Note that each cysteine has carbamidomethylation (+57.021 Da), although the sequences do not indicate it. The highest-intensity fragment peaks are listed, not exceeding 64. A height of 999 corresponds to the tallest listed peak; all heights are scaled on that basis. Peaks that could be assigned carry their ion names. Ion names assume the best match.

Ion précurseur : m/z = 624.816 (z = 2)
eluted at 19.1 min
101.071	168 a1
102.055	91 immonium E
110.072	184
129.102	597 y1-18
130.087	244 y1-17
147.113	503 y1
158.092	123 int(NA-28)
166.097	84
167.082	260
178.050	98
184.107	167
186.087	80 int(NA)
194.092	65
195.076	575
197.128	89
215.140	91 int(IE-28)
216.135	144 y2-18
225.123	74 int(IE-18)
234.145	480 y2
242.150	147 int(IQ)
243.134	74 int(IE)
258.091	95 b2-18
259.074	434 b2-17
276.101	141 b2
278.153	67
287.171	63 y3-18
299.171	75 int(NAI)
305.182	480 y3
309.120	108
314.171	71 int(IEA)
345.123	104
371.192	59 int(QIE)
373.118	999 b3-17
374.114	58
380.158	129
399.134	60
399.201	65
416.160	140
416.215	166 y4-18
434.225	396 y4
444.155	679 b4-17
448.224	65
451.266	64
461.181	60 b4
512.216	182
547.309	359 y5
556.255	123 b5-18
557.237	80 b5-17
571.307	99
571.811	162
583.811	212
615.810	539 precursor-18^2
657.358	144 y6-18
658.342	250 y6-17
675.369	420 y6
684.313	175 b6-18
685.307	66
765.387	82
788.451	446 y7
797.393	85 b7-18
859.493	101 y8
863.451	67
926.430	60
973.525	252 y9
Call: QM(+15.99)NAIQIEASK
How sure: 99%
Lower-ranked matches: none found
Modifications: oxidation on M2; Explained intensity: 74%; Bonds covered: 9 of 10; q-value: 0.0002; Protein match: Leucine-rich repeat-containing protein DDB_G0290503 isoform X1 (LOC106569441, A0ABM3CUI0); Taxon: Salmo salar

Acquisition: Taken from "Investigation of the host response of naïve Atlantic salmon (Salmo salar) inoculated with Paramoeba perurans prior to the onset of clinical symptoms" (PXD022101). Taxon: Salmo salar. Proteins were digested with trypsin. Fragment spectra were generated by HCD and measured on Q Exactive.